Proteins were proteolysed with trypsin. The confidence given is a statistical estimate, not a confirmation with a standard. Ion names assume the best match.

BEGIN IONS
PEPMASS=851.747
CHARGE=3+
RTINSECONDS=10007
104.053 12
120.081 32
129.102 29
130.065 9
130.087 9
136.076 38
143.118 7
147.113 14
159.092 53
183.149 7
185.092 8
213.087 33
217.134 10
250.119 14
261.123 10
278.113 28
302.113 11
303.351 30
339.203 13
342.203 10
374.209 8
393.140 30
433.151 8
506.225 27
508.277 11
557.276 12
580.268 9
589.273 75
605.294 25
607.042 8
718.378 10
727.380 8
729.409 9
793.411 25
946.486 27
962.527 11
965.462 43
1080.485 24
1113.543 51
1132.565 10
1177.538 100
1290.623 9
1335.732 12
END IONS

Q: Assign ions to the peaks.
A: y1 147.113, y4 508.277, y7 793.411, y9 965.462, y10 1080.485, y11 1177.538, y11 2+ 589.273, y12 1290.623, b2 278.113, b3 393.140, b4 506.225, b5 605.294, b6 718.378, b8 946.486, b9 1132.565, y1-H2O 129.102, y1-NH3 130.087, y7-CH4SO 729.409, y11-CH4SO 1113.543, y11-CH4SO 2+ 557.276, y11-H2O 2+ 580.268, a2 250.119, internal PD-CO 185.092, internal PD 213.087, internal DW 302.113, internal LLD 342.203, internal DWM 433.151, imm. M 104.053, imm. Y 136.076, imm. W 159.092

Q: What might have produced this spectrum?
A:
1. NYDLVLLDWMLPDGN[Deamidated]GIDM[Oxidation]ITK (secure)